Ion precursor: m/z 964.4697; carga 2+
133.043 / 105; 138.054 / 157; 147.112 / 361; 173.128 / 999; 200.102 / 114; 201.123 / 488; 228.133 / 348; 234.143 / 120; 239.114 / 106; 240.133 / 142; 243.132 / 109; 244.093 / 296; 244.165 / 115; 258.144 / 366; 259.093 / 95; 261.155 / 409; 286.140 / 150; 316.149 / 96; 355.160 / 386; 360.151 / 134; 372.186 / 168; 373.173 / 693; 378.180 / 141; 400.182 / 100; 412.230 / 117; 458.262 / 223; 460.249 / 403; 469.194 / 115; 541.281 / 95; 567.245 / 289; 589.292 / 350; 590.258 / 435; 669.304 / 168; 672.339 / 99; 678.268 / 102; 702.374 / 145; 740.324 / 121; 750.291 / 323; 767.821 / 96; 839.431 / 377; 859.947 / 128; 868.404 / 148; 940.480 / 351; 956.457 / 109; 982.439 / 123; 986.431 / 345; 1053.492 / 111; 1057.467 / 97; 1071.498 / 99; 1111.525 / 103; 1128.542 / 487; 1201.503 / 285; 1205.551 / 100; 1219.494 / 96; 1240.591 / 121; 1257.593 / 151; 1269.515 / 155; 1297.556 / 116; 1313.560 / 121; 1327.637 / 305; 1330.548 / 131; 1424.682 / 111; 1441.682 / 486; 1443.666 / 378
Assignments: 147.112 y1+ +K, 261.155 y2+ +N, 460.249 y4+ +AQ, 589.292 y5+ +E, 702.374 y6+ +L, 839.431 y7+ +H, 940.480 y8+ +T, 1128.542 y10+ +GM, 1327.637 y12+ +AQ, 1441.682 y13+ +N, 201.123 b2+ +SI, 316.149 b3+ +D, 373.173 b4+ +G, 372.186 y3-NH3+, 1111.525 y10-NH3+, 355.160 b4-H2O+, 173.128 a2+, 200.102 int(AQ), 228.133 int(IN), 239.114 int(TH), 243.132 int(LE), 286.140 int(IDG), 400.182 int(DGIN)
Candidates, best first:
#1 SIDGINAQGMTHLEAQNK picked at isotope +1, strong, 90%
Mods: none
Elemental formula: C79H131N25O29S
Cleavages seen: 13 of 17
Organism: Homo sapiens
Neutral mass: 1926.925 Da (M+1 peak)
Order not shown by the fragments: S1-I2, A7-Q8, G9-M10, A15-Q16

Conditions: The sample was prepared from Homo sapiens. Sample details: clinical group: rheumatoid arthritis; material: CD14+ monocytes; treatment: tocilizumab; time: 4 months; method: LC-MS/MS Q Exactive. Ions fragmented via HCD.